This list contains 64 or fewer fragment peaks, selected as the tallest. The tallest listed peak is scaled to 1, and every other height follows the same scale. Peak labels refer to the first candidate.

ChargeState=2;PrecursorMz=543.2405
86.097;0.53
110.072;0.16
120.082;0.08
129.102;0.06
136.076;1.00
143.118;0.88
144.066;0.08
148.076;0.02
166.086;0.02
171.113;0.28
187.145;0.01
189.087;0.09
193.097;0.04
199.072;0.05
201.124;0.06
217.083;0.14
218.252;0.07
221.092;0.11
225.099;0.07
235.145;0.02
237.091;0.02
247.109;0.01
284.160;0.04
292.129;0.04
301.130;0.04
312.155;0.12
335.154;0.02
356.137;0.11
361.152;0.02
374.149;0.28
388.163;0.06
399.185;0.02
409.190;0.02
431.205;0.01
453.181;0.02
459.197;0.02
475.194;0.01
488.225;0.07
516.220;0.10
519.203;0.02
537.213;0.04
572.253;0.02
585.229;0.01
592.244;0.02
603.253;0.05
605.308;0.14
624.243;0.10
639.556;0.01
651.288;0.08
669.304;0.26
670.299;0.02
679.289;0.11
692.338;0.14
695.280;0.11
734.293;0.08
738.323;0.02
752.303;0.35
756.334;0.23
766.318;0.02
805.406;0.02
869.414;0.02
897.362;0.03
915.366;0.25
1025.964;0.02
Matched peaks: 237.091 y2; 374.149 y3; 537.213 y4; 624.243 y5; 695.280 y6; 752.303 y7; 915.366 y8; 171.113 b2; 356.137 y3-H2O; 519.203 y4-H2O; 734.293 y7-H2O; 897.362 y8-H2O; 143.118 a2; 193.097 internal-YG-CO; 221.092 internal-YG; 225.099 internal-HS; 292.129 internal-YGA; 301.130 internal-YH; 388.163 internal-SYH; 459.197 internal-ASYH; 475.194 internal-SYHS; 110.072 immonium H; 136.076 immonium Y
Proposed peptide: AVYGASYHSM [0.99]
PTMs: none
Chemical formula: C48H68N12O15S
Monoisotopic mass: 1084.4648 Da
Mass error: +1.5 ppm
Intensity explained: 59%
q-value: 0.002
Protein: Transmembrane protein 208 (TMEM208, Q9BTX3)
Organism: Homo sapiens

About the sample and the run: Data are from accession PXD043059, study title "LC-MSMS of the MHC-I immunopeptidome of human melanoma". The sample is from Homo sapiens. Recorded for this sample: extract: MHC class I immunoprecipitated peptides. Peptides analyzed as is, no protease digest. Instrument | orbitrap.